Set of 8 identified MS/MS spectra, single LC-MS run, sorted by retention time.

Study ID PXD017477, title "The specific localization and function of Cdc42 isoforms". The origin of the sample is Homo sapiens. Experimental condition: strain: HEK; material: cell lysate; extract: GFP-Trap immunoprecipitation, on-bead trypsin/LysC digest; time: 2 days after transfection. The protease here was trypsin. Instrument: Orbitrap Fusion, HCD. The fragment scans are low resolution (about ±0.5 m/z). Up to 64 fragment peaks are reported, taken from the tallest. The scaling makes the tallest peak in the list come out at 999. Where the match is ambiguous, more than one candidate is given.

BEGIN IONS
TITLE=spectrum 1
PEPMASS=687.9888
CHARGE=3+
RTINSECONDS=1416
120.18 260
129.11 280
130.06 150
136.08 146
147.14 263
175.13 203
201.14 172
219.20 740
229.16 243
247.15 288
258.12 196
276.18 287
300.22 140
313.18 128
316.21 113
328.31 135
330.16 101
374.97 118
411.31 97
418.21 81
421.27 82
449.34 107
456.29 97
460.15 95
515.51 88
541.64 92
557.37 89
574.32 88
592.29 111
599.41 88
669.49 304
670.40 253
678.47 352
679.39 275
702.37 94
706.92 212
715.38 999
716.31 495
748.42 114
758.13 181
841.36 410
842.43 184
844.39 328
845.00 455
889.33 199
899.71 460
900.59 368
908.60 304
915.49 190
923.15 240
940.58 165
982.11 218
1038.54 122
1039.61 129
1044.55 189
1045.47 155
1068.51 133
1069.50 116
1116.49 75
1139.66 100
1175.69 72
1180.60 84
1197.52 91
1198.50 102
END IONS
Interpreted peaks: y1 +K = 147.14 | y4 +CAK = 449.34 | y6 +ND = 678.47 | y7 +Y = 841.36 | y7^2 = 421.27 | y8 +V = 940.58 | y9 +Q = 1068.51 | y10 +E = 1197.52 | y10^2 = 599.41 | y12^2 +SQ = 706.92 | y15^2 +SST = 844.39 | y16^2 +Q = 908.60 | y17^2 +F = 982.11 | b2 +VF = 247.15 | y1-H2O = 129.11 | y2-NH3 = 258.12 | y3-H2O = 328.31 | b2-H2O = 229.16 | a2 = 219.20 | Imm-F = 120.18 | Imm-Y = 136.08 | y7 M+1 = 842.43
Hits:
  VFQSSTSQEQVYNDCAKK	high, 90%

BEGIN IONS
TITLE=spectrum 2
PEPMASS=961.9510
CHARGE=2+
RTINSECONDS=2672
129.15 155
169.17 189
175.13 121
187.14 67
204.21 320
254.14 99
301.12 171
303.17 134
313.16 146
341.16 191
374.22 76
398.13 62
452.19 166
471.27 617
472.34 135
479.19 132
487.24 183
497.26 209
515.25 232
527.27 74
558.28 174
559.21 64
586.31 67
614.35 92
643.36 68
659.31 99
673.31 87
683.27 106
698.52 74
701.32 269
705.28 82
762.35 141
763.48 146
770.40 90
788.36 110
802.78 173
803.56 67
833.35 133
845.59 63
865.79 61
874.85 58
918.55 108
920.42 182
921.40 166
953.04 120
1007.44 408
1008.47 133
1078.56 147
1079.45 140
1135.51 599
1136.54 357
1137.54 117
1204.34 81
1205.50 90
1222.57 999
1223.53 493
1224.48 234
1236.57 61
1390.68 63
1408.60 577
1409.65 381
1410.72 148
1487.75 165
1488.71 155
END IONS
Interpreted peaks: y2 +GK = 204.21 | y3 +V = 303.17 | y4 +A = 374.22 | y5 +P = 471.27 | y6 +S = 558.28 | y7 +T = 659.31 | y8 +C = 762.35 | y9 +A = 833.35 | y10 +S = 920.42 | y11 +S = 1007.44 | y12 +A = 1078.56 | y13 +G = 1135.51 | y14 +S = 1222.57 | y15 +W = 1408.60 | y15^2 = 705.28 | y17^2 +PV = 802.78 | y19^2 +SG = 874.85 | y20^2 +S = 918.55 | b2 +SS = 175.13 | b6 = 515.25 | b7 +W = 701.32 | b8 +S = 788.36 | y1-H2O = 129.15 | y2-NH3 = 187.14 | y14-NH3 = 1205.50 | y15-H2O = 1390.68 | y19-H2O^2 = 865.79 | b4-H2O = 301.12 | b5-H2O = 398.13 | b6-H2O = 497.26 | b7-H2O = 683.27 | b8-H2O = 770.40 | a6 = 487.24 | a7 = 673.31 | a14 = 1236.57 | precursor-H2O^2 = 953.04 | y5 M+1 = 472.34 | y6 M+1 = 559.21 | y11 M+1 = 1008.47 | y13 M+1 = 1136.54 | y14 M+1 = 1223.53 | y15 M+1 = 1409.65
Hits:
  SSSGPVWSGASSACTSPAVGK	high, 90%

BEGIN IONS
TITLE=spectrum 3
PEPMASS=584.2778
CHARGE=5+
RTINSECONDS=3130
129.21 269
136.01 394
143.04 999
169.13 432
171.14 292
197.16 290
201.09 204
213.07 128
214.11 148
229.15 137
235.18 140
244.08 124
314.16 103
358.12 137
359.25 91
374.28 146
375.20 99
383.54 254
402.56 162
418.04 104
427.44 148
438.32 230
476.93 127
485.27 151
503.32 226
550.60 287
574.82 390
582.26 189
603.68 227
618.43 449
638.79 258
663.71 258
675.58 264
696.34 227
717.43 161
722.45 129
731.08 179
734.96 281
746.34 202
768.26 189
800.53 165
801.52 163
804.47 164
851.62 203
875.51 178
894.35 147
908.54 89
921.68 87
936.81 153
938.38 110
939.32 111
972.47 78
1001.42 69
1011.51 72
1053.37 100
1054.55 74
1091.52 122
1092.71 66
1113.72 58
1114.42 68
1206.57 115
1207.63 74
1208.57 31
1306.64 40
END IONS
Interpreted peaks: y4 = 503.32 | y5 +D = 618.43 | y6 +V = 717.43 | y7 +S = 804.47 | y8 +A = 875.51 | y8^2 = 438.32 | y10 +SE = 1091.52 | y11 +D = 1206.57 | y13^2 +YV = 734.96 | y14^2 +M = 800.53 | y20^2 = 1113.72 | b2 +GI = 171.14 | b9 = 908.54 | b18^3 = 638.79 | y4-H2O = 485.27 | a2 = 143.04 | Imm-Y = 136.01 | y10 M+1 = 1092.71 | y11 M+1 = 1207.63
Hits:
  GIPVMGHSEGICHMYVDSEASVDKVTR	high, 90%

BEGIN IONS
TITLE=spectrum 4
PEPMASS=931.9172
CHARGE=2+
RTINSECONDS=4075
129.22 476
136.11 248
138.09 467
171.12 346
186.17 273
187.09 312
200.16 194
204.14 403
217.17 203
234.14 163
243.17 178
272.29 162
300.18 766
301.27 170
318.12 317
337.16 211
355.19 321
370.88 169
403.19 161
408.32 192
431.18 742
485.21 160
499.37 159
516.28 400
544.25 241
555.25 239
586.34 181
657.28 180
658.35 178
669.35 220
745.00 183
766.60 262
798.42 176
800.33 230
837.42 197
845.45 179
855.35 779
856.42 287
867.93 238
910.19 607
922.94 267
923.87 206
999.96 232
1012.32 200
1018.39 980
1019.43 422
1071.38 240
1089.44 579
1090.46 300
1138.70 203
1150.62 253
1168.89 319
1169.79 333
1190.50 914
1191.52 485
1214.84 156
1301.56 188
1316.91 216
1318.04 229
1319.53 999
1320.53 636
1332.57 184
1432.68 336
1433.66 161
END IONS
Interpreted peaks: y2 +SK = 234.14 | y3 +C = 337.16 | y4 +A = 408.32 | y5 +F = 555.25 | y6 +N = 669.35 | y7 +E = 798.42 | y8 +G = 855.35 | y9 +Y = 1018.39 | y10 +A = 1089.44 | y11 +T = 1190.50 | y12 +E = 1319.53 | y13 +I = 1432.68 | b2 +LG = 171.12 | b3 +E = 300.18 | b4 +M = 431.18 | b5 +I = 544.25 | b8 +ETA = 845.45 | y2-NH3 = 217.17 | y8-H2O = 837.42 | y10-H2O = 1071.38 | y12-H2O = 1301.56 | a3 = 272.29 | a4 = 403.19 | a5 = 516.28 | precursor-H2O^2 = 922.94 | Imm-Y = 136.11 | y8 M+1 = 856.42 | y9 M+1 = 1019.43 | y10 M+1 = 1090.46 | y11 M+1 = 1191.52 | y12 M+1 = 1320.53 | y13 M+1 = 1433.66
Hits:
  LGEMIETAYGENFACSK	high, 90%

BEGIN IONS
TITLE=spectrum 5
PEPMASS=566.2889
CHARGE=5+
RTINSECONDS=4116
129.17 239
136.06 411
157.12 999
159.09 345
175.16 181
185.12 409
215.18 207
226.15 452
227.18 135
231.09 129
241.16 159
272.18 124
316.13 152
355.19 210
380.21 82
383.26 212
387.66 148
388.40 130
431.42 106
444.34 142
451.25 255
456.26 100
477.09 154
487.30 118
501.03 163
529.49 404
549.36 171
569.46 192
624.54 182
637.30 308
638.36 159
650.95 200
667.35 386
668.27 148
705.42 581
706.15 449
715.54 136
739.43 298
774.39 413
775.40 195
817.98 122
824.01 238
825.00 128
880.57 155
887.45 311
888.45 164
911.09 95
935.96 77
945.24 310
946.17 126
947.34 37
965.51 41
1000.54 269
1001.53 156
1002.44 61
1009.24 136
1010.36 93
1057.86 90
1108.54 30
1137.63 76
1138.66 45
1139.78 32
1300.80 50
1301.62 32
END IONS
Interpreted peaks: y1 +R = 175.16 | y3 +IY = 451.25 | y3^2 = 226.15 | y5 +AD = 637.30 | y6 +H = 774.39 | y6^2 = 387.66 | y7 +I = 887.45 | y7^2 = 444.34 | y8 +I = 1000.54 | y8^2 = 501.03 | y9 +H = 1137.63 | y9^2 = 569.46 | y10 +Y = 1300.80 | y10^2 = 650.95 | y13^2 +CDK = 824.01 | y14^2 +I = 880.57 | y15^2 +E = 945.24 | y16^2 +Q = 1009.24 | y17^2 +P = 1057.86 | y17^3 = 705.42 | y18^2 +T = 1108.54 | b2 +AL = 185.12 | y15-H2O^2 = 935.96 | a2 or y1-H2O = 157.12 | Imm-Y = 136.06 | y5 M+1 = 638.36 | y6 M+1 = 775.40 | y7 M+1 = 888.45 | y8 M+1 = 1001.53 | y9 M+1 = 1138.66 | y10 M+1 = 1301.62
Hits:
  ALEEGLTPQEICDKYHIIHADIYR	high, 90%

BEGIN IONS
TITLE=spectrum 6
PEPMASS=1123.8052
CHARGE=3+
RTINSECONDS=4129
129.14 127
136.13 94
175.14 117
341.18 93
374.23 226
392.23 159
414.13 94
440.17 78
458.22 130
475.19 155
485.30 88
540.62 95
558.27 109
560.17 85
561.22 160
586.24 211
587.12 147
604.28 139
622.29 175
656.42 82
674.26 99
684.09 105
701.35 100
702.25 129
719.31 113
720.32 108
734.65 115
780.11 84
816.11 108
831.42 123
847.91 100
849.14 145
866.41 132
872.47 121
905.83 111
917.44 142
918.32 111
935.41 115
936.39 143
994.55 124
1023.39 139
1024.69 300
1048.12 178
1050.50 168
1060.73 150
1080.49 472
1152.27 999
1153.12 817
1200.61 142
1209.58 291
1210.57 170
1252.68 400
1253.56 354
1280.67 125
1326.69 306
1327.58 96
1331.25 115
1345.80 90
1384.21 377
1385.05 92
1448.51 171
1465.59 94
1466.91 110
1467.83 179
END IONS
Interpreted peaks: y4 = 392.23 | y6 +TE = 622.29 | y10 = 1080.49 | y12 +SI = 1280.67 | y19^2 = 1024.69 | y22^2 +PSA = 1152.27 | y24^2 +SN = 1252.68 | b5 = 475.19 | b6 +E = 604.28 | b7 +D = 719.31 | b8 +F = 866.41 | y1-H2O = 129.14 | b5-NH3 = 458.22 | b6-H2O = 586.24 | b7-NH3 = 702.25 | b9-H2O = 935.41 | b9-NH3 = 936.39 | b4 or y4-H2O = 374.23 | Imm-Y = 136.13
Hits:
  SGNDTEDFSNPSACSDIYGESISSHFTESTGK	high, 90%

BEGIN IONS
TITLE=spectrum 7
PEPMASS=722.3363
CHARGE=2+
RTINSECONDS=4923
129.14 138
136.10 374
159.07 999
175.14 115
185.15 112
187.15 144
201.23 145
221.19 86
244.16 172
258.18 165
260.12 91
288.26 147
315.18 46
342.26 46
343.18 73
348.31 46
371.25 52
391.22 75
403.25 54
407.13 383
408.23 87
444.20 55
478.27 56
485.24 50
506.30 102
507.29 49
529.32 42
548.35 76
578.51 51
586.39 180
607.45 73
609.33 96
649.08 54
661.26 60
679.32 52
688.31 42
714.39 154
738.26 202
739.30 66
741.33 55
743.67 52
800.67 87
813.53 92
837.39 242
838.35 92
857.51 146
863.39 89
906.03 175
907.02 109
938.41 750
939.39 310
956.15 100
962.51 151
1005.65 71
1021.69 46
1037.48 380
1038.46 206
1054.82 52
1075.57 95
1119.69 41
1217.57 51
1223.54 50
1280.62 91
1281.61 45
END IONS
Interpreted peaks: y2 +LK = 260.12 | y3 +M = 391.22 | y5 +CD = 609.33 | y6 +E = 738.26 | y7 +V = 837.39 | y8 +T = 938.41 | y9 +V = 1037.48 | y10 +W = 1223.54 | y11 +G = 1280.62 | b2 +YG = 221.19 | b3 +W = 407.13 | b5 +VT = 607.45 | y1-H2O = 129.14 | b6-H2O = 688.31 | a4 = 478.27 | y4 or b4 = 506.30 | Imm-W = 159.07 | b3 M+1 = 408.23 | y6 M+1 = 739.30 | y7 M+1 = 838.35 | y8 M+1 = 939.39 | y9 M+1 = 1038.46 | y11 M+1 = 1281.61
Hits:
  YGWVTVECDMLK	high, 90%

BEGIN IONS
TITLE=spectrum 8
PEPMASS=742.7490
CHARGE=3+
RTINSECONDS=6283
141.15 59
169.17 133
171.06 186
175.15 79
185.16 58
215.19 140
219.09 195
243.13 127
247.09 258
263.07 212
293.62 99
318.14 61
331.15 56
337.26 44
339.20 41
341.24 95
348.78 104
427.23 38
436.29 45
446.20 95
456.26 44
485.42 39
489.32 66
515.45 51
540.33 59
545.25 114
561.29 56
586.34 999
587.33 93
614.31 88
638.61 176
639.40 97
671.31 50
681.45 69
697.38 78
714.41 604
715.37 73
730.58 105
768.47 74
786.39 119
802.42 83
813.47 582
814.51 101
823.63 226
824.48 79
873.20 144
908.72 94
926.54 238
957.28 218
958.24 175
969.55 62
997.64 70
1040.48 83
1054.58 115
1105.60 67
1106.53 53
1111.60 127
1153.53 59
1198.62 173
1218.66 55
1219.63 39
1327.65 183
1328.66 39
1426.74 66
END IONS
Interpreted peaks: y1 +R = 175.15 | y4 +PAL = 456.26 | y6 +PK = 681.45 | y7 +S = 768.47 | y10 +FCS = 1105.60 | y11 +L = 1218.66 | y13^2 +LQ = 730.58 | y15^2 +SV = 823.63 | y16^2 +V = 873.20 | y17^2 +A = 908.72 | y18^2 +P = 957.28 | y18^3 = 638.61 | b2 +EL = 243.13 | b11^2 = 561.29 | a2 = 215.19 | y3-H2O or y6^2 = 341.24 | y10 M+1 = 1106.53 | y11 M+1 = 1219.63
Hits:
  ELAPAVSVLQLFCSSPKPALR	high, 90%